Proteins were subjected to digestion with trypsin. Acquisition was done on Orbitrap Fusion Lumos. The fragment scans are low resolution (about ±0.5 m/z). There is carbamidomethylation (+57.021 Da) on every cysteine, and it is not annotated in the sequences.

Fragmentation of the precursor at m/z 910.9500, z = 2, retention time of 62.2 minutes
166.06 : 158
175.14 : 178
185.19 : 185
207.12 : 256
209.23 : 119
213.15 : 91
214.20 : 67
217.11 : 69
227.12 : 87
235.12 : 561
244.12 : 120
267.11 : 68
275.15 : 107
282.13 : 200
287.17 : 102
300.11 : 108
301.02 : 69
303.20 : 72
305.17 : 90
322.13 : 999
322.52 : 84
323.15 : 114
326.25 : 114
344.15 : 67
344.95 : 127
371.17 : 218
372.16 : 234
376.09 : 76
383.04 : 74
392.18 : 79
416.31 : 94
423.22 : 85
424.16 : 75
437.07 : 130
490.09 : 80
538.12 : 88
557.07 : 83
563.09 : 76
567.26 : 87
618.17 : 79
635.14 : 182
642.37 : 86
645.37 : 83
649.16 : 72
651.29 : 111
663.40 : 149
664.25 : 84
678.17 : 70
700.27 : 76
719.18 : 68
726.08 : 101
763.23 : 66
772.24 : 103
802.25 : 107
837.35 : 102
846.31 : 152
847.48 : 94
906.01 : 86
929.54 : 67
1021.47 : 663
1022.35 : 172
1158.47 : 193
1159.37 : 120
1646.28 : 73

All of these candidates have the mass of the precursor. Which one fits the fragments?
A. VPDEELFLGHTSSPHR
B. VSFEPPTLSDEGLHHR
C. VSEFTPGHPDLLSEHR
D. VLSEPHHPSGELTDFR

(D)

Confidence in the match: 0.99
Fragment matches:
- 175.14: y1
- 185.19: a2
- 213.15: b2
- 282.13: b3-H2O
- 300.11: b3
- 305.17: y2-NH3
- 322.13: y2
- 437.07: y3
- 538.12: y4
- 642.37: b12++
- 645.37: b6-H2O
- 651.29: y5
- 663.40: b6
- 664.25: b6 iso1
- 763.23: y6-NH3
- 837.35: y7
- 1021.47: y9
- 1022.35: y9 iso1
- 1158.47: y10
- 1159.37: y10 iso1